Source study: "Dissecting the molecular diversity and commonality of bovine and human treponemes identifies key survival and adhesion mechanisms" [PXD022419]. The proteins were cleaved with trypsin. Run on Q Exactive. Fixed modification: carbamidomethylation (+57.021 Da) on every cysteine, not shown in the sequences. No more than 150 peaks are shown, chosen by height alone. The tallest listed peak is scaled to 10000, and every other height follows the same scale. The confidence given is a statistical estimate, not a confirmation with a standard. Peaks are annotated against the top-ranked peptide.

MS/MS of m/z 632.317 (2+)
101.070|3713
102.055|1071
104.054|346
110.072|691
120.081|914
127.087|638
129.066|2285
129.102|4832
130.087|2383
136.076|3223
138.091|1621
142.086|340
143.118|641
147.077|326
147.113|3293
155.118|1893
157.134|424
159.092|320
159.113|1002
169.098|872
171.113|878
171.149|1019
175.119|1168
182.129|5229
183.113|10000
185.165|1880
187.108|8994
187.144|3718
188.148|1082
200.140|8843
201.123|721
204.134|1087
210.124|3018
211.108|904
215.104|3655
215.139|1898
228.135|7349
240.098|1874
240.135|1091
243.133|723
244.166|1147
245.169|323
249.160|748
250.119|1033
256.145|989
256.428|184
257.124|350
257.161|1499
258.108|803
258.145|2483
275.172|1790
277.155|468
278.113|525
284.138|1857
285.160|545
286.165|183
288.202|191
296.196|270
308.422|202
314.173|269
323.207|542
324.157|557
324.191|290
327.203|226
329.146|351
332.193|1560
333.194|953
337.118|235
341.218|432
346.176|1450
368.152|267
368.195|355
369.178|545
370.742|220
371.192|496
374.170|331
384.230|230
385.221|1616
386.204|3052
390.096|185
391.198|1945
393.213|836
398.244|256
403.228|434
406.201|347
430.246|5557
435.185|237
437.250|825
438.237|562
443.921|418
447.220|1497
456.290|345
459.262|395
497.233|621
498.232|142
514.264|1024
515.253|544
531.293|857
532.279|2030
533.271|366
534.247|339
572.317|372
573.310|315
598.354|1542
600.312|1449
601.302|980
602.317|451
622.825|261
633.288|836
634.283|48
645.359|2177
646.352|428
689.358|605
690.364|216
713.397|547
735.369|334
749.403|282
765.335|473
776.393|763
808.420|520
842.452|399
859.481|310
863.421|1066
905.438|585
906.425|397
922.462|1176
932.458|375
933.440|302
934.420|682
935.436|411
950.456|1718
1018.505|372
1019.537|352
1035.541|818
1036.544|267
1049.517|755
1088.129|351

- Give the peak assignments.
  147.113 is y1 +K | 430.246 is y3 +PW | 531.293 is y4 +T | 689.358 is y6 +SA | 776.393 is y7 +S | 863.421 is y8 +S | 950.456 is y9 +S | 1049.517 is y10 +V | 215.104 is b2 +DV | 314.173 is b3 +V | 129.102 is y1-H2O | 130.087 is y1-NH3 | 514.264 is y4-NH3 | 932.458 is y9-H2O | 933.440 is y9-NH3 | 187.108 is a2 | 159.092 is immonium W | 690.364 is y6 M+1

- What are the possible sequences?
  DVVSSSSATPWK
Posterior probability: 99%
Probable second peptide in the scan: QVLNYLEQQK (2+, m/z 631.84): 228.135 is b2 | 275.172 is y2 | 341.218 is b3 | 403.228 is y3 | 645.359 is y5 | 808.420 is y6 | 922.462 is y7 | 1035.541 is y8